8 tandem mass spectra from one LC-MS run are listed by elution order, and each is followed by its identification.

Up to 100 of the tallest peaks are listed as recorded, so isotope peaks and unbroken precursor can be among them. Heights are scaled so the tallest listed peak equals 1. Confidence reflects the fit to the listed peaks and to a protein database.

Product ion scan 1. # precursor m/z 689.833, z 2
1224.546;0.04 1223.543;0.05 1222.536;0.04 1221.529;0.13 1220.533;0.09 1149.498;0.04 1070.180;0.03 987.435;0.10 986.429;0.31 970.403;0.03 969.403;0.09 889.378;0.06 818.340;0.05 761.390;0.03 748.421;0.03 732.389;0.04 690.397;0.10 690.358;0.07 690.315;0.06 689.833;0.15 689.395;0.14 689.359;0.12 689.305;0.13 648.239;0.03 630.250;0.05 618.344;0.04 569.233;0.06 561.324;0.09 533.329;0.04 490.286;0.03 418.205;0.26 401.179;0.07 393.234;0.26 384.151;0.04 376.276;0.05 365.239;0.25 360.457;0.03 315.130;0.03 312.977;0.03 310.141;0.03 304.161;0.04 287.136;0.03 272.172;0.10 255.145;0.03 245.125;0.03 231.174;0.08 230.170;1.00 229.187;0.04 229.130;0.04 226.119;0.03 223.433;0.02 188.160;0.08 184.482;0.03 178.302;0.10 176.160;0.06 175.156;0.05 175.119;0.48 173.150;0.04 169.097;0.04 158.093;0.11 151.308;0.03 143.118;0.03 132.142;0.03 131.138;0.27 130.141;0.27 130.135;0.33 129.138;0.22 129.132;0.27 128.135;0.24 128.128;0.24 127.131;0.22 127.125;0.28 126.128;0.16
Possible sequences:
1. (tmt)-YPAGNNDNER (confidence 0.99)
Modifications: a TMT 6/10/11-plex tag on the N-terminus
Theoretical neutral mass: 1377.6476 Da
Explained intensity: 76%
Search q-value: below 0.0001
Observed mass: 1377.651 Da
Identified fragments:
- whole tag, 230.170
- y1, 175.119
- reporter ion, 130.135
- y9, 986.429
- reporter ion, 127.125
- reporter ion, 130.141
- reporter ion, 131.138
- reporter ion, 129.132
- b1, 393.234
- y3, 418.205
- a1, 365.239
- reporter ion, 128.135
- reporter ion, 128.128
- reporter ion, 127.131
- reporter ion, 129.138
- reporter ion, 126.128
- p^2, 689.833
- y1-NH3, 158.093
- y9 13C, 987.435
- y9-NH3, 969.403
- b3, 561.324
- whole tag 13C, 231.174
- y3-NH3, 401.179
- internal-PAGNND, 569.233
- y8, 889.378
- y7, 818.340
- y5-NH3, 630.250
- a3, 533.329
- y2, 304.161
- internal-PA, 169.097
- b5, 732.389
- b4, 618.344
- y9-NH3 13C, 970.403
- y2-NH3, 287.136
- internal-PAG, 226.119
- reporter ion 13C, 132.142
- b2, 490.286

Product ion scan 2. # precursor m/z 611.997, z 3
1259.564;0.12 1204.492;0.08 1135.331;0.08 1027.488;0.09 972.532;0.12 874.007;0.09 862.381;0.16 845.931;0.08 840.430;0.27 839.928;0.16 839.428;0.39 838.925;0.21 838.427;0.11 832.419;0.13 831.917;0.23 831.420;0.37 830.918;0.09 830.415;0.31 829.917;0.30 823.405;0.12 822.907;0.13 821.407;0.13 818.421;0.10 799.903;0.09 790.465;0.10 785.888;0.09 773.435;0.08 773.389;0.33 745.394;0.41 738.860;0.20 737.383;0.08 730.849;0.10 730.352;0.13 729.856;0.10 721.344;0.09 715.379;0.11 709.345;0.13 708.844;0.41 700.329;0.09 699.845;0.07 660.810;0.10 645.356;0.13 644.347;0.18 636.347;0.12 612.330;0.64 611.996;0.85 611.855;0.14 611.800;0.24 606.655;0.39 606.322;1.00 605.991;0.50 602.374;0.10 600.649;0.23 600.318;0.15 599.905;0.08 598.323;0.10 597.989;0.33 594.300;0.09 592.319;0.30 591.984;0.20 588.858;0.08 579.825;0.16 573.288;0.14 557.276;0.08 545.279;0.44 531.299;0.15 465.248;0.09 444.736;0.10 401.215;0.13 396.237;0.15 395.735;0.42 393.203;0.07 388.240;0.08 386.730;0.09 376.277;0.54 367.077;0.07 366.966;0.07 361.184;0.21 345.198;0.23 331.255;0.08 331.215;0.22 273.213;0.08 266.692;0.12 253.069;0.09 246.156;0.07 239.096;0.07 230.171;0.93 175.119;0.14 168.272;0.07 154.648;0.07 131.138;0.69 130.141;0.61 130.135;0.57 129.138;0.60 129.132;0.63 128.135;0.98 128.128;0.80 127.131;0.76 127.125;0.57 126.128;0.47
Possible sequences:
1. (tmt)-DAEVERDEERK(tmt) (confidence 0.99)
Modifications: a TMT 6/10/11-plex tag on the N-terminus and a TMT 6/10/11-plex tag on K11
Theoretical neutral mass: 1832.9634 Da
Explained intensity: 64%
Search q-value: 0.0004
Observed mass: 1832.969 Da
Identified fragments:
- p-NH3^3, 606.322
- reporter ion, 128.135
- whole tag, 230.171
- p^3, 611.996
- reporter ion, 128.128
- reporter ion, 127.131
- reporter ion, 131.138
- p^3 13C, 612.330
- reporter ion, 129.132
- reporter ion, 130.141
- reporter ion, 129.138
- reporter ion, 127.125
- reporter ion, 130.135
- y1, 376.277
- p-H2O^3, 605.991
- reporter ion, 126.128
- b3, 545.279
- y4^2, 395.735
- y10^2, 745.394
- p-NH3^3 13C, 606.655
- b5, 773.389
- b1, 345.198
- y3^2, 331.215
- b4, 644.347
- y4^2 13C, 396.237
- y6^2, 531.299
- b4 13C, 645.356
- b10^2 13C, 730.352
- y8-H2O^2, 636.347
- y2^2, 266.692
- y5-NH3^2, 444.736
- b10^2 13C2, 730.849
- y4, 790.465
- b10^2, 729.856
- b10-NH3^2, 721.344
- b6^2, 465.248
- y4-H2O^2, 386.730
- b7-NH3, 1027.488
- y4-NH3, 773.435
- a2, 388.240

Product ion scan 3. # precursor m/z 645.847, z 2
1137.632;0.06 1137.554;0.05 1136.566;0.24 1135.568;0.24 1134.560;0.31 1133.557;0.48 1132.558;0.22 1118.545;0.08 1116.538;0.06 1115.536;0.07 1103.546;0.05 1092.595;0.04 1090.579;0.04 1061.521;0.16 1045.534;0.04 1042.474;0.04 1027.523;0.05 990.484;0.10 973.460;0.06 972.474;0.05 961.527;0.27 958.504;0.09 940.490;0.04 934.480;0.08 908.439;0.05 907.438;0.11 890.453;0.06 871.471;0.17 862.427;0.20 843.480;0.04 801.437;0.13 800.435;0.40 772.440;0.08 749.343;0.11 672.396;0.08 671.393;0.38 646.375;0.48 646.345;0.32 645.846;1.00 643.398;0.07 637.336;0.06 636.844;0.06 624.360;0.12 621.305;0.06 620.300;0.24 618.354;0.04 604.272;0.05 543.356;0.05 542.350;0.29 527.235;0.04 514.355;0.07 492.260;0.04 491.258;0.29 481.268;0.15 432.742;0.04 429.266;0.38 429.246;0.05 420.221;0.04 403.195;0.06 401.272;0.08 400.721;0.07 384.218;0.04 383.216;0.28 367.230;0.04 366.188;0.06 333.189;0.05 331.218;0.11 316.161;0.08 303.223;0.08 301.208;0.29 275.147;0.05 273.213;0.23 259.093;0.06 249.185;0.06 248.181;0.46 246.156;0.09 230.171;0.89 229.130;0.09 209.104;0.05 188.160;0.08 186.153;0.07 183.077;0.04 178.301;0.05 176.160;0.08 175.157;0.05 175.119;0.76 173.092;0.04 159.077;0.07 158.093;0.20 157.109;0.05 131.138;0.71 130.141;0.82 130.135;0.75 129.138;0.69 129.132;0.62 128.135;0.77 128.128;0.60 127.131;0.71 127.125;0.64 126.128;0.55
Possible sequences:
1. (tmt)-AQLEEASSAR (confidence 0.99)
Modifications: a TMT 6/10/11-plex tag on the N-terminus
Theoretical neutral mass: 1289.6778 Da
Explained intensity: 73%
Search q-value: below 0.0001
Observed mass: 1289.679 Da
Identified fragments:
- p^2, 645.846
- whole tag, 230.171
- reporter ion, 130.141
- reporter ion, 128.135
- y1, 175.119
- reporter ion, 130.135
- reporter ion, 131.138
- reporter ion, 127.131
- reporter ion, 129.138
- reporter ion, 127.125
- reporter ion, 129.132
- reporter ion, 128.128
- reporter ion, 126.128
- b5, 800.435
- b2, 429.266
- b4, 671.393
- p^2 13C, 646.345
- y5, 491.258
- b1, 301.208
- b3, 542.350
- y6, 620.300
- a1, 273.213
- y8, 862.427
- y1-NH3, 158.093
- b6, 871.471
- b5 13C, 801.437
- y7, 749.343
- y9, 990.484
- y2-NH3, 229.130
- y2, 246.156
- b7, 958.504
- a2, 401.272
- y3-NH3, 316.161
- a5, 772.440
- b4 13C, 672.396
- a4, 643.398
- a3, 514.355
- internal-AS, 159.077
- p-NH3^2, 637.336
- y9-NH3, 973.460
- internal-EE, 259.093
- p-H2O^2, 636.844
- y4-NH3, 403.195
- y6 13C, 621.305
- b8-H2O, 1027.523
- y9-H2O, 972.474
- b3 13C, 543.356
- y3, 333.189
- y1-H2O, 157.109
- a6, 843.480
- y5 13C, 492.260
- b8, 1045.534
- y4, 420.221
- b7-H2O, 940.490

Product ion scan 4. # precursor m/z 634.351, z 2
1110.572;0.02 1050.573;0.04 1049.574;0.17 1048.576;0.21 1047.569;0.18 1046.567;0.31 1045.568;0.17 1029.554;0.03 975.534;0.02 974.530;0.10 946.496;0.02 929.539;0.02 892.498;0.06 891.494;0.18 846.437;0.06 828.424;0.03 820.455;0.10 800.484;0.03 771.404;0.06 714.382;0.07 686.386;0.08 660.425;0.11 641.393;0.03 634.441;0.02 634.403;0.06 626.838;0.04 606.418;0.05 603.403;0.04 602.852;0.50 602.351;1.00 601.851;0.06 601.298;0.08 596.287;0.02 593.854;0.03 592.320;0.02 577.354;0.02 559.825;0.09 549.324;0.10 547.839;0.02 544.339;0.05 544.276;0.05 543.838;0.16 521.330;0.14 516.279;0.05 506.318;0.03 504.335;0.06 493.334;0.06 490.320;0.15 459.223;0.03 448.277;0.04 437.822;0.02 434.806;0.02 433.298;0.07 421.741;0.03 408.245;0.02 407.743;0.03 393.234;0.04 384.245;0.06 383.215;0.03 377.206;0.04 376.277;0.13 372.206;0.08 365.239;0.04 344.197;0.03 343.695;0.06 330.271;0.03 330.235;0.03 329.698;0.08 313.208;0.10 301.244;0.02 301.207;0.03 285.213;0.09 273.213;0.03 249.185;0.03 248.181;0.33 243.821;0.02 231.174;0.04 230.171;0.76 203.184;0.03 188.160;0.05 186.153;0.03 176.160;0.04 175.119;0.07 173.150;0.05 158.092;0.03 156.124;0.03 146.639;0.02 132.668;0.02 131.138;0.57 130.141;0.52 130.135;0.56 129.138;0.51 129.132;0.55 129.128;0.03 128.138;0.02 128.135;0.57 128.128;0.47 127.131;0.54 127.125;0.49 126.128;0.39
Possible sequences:
1. (tmt)-M(ox)AC(cam)GLGGK(tmt) (confidence 0.90)
Modifications: a TMT 6/10/11-plex tag on the N-terminus, oxidation on M1, carbamidomethylation on C3 and a TMT 6/10/11-plex tag on K8
Theoretical neutral mass: 1266.6830 Da
Explained intensity: 67%
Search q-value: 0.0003
Observed mass: 1266.687 Da
Identified fragments:
- p-CH4SO^2, 602.351
- whole tag, 230.171
- reporter ion, 128.135
- reporter ion, 131.138
- reporter ion, 130.135
- reporter ion, 129.132
- reporter ion, 127.131
- reporter ion, 130.141
- reporter ion, 129.138
- p-CH4SO^2 13C, 602.852
- reporter ion, 127.125
- reporter ion, 128.128
- reporter ion, 126.128
- y7, 891.494
- y3, 490.320
- y1, 376.277
- y5, 660.425
- y6, 820.455
- b4-CH4SO, 601.298
- b5-CH4SO, 714.382
- y2, 433.298
- y7 13C, 892.498
- b6-CH4SO, 771.404
- b2-CH4SO, 384.245
- b3-CH4SO, 544.276
- whole tag 13C, 231.174
- b1, 377.206
- y4, 603.403
- b7-CH4SO, 828.424
- reporter ion, 129.128
- reporter ion, 128.138

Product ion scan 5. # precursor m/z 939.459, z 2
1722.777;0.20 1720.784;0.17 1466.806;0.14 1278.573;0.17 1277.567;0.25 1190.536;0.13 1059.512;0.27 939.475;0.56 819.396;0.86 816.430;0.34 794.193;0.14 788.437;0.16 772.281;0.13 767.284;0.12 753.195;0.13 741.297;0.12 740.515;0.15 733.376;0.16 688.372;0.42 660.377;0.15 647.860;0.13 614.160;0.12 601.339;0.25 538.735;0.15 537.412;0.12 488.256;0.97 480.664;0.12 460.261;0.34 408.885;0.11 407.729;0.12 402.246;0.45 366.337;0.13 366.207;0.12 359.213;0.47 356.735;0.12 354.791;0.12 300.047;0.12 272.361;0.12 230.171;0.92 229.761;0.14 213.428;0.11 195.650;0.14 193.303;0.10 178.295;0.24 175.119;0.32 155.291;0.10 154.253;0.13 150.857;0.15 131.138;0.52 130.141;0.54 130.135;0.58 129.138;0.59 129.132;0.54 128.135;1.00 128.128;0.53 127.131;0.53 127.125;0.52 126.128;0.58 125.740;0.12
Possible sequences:
1. (tmt)-EELSQAGDSSNEAVGR (confidence 0.99)
Modifications: a TMT 6/10/11-plex tag on the N-terminus
Theoretical neutral mass: 1876.8966 Da
Explained intensity: 72%
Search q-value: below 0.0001
Observed mass: 1876.903 Da
Identified fragments:
- reporter ion, 128.135
- b2, 488.256
- whole tag, 230.171
- y8, 819.396
- reporter ion, 129.138
- reporter ion, 130.135
- reporter ion, 126.128
- reporter ion, 130.141
- reporter ion, 129.132
- reporter ion, 128.128
- reporter ion, 127.131
- reporter ion, 131.138
- reporter ion, 127.125
- b1, 359.213
- y4, 402.246
- b4, 688.372
- b5, 816.430
- a2, 460.261
- y1, 175.119
- b8, 1059.512
- y13, 1277.567
- b3, 601.339
- y13 13C, 1278.573
- a5, 788.437
- a4, 660.377
- y12, 1190.536

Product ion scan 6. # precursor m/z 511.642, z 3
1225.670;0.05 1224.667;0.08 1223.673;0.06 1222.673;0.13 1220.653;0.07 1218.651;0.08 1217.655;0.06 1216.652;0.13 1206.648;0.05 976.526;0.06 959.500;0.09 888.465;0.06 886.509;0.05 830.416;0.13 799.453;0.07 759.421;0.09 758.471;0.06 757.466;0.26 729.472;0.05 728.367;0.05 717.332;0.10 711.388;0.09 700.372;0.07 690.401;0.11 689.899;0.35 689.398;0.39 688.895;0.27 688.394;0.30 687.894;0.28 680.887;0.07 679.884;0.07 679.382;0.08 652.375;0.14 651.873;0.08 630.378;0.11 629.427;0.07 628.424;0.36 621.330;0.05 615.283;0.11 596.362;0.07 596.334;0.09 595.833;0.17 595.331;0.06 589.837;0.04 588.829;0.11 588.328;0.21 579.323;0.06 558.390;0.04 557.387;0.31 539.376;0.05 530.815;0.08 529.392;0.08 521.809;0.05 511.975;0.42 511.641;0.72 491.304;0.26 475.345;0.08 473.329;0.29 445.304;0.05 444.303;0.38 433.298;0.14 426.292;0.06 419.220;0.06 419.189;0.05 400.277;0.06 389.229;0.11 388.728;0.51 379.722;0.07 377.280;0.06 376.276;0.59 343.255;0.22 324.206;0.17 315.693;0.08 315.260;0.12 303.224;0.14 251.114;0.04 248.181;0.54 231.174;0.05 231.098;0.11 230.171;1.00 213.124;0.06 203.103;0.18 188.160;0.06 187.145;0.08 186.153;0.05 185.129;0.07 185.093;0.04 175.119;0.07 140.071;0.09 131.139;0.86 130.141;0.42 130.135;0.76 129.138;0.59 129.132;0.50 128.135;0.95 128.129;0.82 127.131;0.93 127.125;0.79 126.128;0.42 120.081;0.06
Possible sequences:
1. (tmt)-LTIAEERDK(tmt) (confidence 0.99)
Modifications: a TMT 6/10/11-plex tag on the N-terminus and a TMT 6/10/11-plex tag on K9
Theoretical neutral mass: 1531.8976 Da
Explained intensity: 69%
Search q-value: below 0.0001
Observed mass: 1531.904 Da
Identified fragments:
- whole tag, 230.171
- reporter ion, 128.135
- reporter ion, 127.131
- reporter ion, 131.139
- reporter ion, 128.129
- reporter ion, 127.125
- reporter ion, 130.135
- p^3, 511.641
- reporter ion, 129.138
- y1, 376.276
- y4^2, 388.728
- reporter ion, 129.132
- p^3 13C, 511.975
- reporter ion, 126.128
- reporter ion, 130.141
- b2, 444.303
- b4, 628.424
- b3, 557.387
- b5, 757.466
- y2, 491.304
- b1, 343.255
- y3^2, 324.206
- y8^2, 595.833
- a1, 315.260
- y3-NH3, 630.378
- y4^2 13C, 389.229
- y4-NH3, 759.421
- y8^2 13C, 596.334
- y6-NH3, 959.500
- a3, 529.392
- y3-NH3^2, 315.693
- b4 13C, 629.427
- y4-H2O^2, 379.722
- y5-NH3, 888.465
- b5 13C, 758.471
- b8^2, 579.323
- y1 13C, 377.280
- b2-H2O, 426.292
- y6, 976.526
- a5, 729.472
- whole tag 13C, 231.174
- b7^2, 521.809
- b2 13C, 445.304
- b6, 886.509
- b3-H2O, 539.376
- b3 13C, 558.390

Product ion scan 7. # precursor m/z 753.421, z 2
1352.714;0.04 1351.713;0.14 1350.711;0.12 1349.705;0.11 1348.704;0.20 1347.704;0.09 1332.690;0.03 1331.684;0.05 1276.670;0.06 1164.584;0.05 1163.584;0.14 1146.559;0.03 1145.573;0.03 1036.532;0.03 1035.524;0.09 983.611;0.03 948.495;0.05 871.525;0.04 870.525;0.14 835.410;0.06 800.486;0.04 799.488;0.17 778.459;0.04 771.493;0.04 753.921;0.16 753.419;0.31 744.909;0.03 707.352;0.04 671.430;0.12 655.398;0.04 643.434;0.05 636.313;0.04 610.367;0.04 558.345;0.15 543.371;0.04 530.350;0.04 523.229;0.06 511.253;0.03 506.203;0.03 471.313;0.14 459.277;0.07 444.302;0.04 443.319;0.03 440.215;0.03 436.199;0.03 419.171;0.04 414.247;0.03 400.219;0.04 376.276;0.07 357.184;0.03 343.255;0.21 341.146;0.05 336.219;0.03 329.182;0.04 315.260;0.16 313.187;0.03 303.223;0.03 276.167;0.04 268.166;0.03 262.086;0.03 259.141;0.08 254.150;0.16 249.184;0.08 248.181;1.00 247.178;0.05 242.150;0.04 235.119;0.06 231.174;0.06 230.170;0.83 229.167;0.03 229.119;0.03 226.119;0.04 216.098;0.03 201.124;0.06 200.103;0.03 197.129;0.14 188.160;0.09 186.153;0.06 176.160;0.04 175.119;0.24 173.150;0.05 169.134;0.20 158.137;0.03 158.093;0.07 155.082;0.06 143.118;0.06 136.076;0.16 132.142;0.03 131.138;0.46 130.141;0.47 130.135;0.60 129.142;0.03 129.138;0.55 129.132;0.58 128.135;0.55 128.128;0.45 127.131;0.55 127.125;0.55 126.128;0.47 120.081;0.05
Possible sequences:
1. (tmt)-LQSLQALSC(cam)TR (confidence 0.99)
Modifications: a TMT 6/10/11-plex tag on the N-terminus and carbamidomethylation on C9
Theoretical neutral mass: 1504.8235 Da
Explained intensity: 70%
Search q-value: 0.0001
Observed mass: 1504.827 Da
Identified fragments:
- whole tag, 230.170
- reporter ion, 130.135
- reporter ion, 129.132
- reporter ion, 127.125
- reporter ion, 127.131
- reporter ion, 129.138
- reporter ion, 128.135
- reporter ion, 130.141
- reporter ion, 126.128
- reporter ion, 131.138
- reporter ion, 128.128
- p^2, 753.419
- y1, 175.119
- b1, 343.255
- b5, 799.488
- p^2 13C, 753.921
- a1, 315.260
- b3, 558.345
- y10, 1163.584
- b2, 471.313
- b6, 870.525
- b4, 671.430
- y9, 1035.524
- y2-NH3, 259.141
- y1-NH3, 158.093
- y4, 523.229
- y7, 835.410
- whole tag 13C, 231.174
- y10 13C, 1164.584
- a4, 643.434
- y8, 948.495
- a3, 530.350
- y2, 276.167
- internal-QSL, 329.182
- internal-SLQA, 400.219
- b5 13C, 800.486
- a5, 771.493
- y5, 636.313
- b6 13C, 871.525
- y6, 707.352
- y3-NH3, 419.171
- b7, 983.611
- y10-NH3, 1146.559
- p-NH3^2, 744.909
- y3, 436.199
- y4-NH3, 506.203
- reporter ion, 129.142
- internal-LQA, 313.187
- y9 13C, 1036.532
- y10-H2O, 1145.573
- reporter ion 13C, 132.142
- a2, 443.319

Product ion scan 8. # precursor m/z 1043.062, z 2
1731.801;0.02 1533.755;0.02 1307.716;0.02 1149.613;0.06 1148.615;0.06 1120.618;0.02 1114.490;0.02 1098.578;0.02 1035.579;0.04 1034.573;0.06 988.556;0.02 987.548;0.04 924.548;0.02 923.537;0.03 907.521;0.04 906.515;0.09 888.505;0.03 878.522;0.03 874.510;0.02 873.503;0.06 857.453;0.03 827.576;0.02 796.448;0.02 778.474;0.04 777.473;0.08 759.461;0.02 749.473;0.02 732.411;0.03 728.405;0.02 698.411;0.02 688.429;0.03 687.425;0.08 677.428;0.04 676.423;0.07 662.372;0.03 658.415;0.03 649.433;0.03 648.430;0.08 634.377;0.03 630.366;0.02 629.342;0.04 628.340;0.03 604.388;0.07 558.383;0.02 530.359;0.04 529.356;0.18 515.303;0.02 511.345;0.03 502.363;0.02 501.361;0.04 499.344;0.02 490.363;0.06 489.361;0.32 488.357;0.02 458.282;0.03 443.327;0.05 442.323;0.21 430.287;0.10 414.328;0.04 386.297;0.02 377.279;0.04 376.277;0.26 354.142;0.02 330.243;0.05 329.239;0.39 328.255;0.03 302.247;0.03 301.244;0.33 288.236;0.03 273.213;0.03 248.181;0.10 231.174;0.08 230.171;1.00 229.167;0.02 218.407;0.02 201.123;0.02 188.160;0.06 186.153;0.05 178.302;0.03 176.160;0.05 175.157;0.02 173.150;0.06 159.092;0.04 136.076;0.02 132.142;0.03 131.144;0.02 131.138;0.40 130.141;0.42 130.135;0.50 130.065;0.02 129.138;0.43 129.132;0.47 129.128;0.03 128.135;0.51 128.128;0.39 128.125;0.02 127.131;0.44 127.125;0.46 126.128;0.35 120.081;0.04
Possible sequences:
1. (tmt)-VLSFTEQNWM(ox)DLK(tmt) (confidence 0.99)
Modifications: a TMT 6/10/11-plex tag on the N-terminus, oxidation on M10 and a TMT 6/10/11-plex tag on K13
Theoretical neutral mass: 2084.1018 Da
Explained intensity: 88%
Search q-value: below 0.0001
Observed mass: 2084.109 Da
Identified fragments:
- whole tag, 230.171
- reporter ion, 128.135
- reporter ion, 130.135
- reporter ion, 129.132
- reporter ion, 127.125
- reporter ion, 127.131
- reporter ion, 129.138
- reporter ion, 130.141
- reporter ion, 131.138
- reporter ion, 128.128
- b1, 329.239
- reporter ion, 126.128
- a1, 301.244
- y2, 489.361
- y1, 376.277
- b2, 442.323
- b3, 529.356
- b6, 906.515
- b5, 777.473
- y4-CH4SO, 687.425
- whole tag 13C, 231.174
- a4, 648.430
- b4, 676.423
- y3, 604.388
- b8, 1148.615
- y5-CH4SO, 873.503
- b7, 1034.573
- y2 13C, 490.363
- b8 13C, 1149.613
- b2 13C, 443.327
- b1 13C, 330.243
- a2, 414.328
- b6 13C, 907.521
- b7 13C, 1035.579
- b4 13C, 677.428
- Imm-F, 120.081
- a3, 501.361
- y1 13C, 377.279
- b5 13C, 778.474
- b3 13C, 530.359
- Imm-W, 159.092
- y6-CH4SO, 987.548
- a4 13C, 649.433
- b4-H2O, 658.415
- b3-H2O, 511.345
- a1 13C, 302.247
- reporter ion, 129.128
- a6, 878.522
- reporter ion 13C, 132.142
- y4-CH4SO 13C, 688.429
- b6-H2O, 888.505
- y6-CH4SO 13C, 988.556
- a8, 1120.618
- b5-H2O, 759.461
- reporter ion, 131.144
- reporter ion, 128.125
- internal-LS, 201.123
- a3 13C, 502.363
- y5-CH4SO 13C, 874.510
- a5, 749.473

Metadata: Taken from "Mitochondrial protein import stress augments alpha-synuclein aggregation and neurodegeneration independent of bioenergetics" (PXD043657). Sample: Mus musculus. Recorded for this sample: material: spinal cord, Triton X-100 insoluble fraction; extract: 0.5% Triton X-100 insoluble fraction. The protease used was trypsin. Instrument = Orbitrap Fusion Lumos.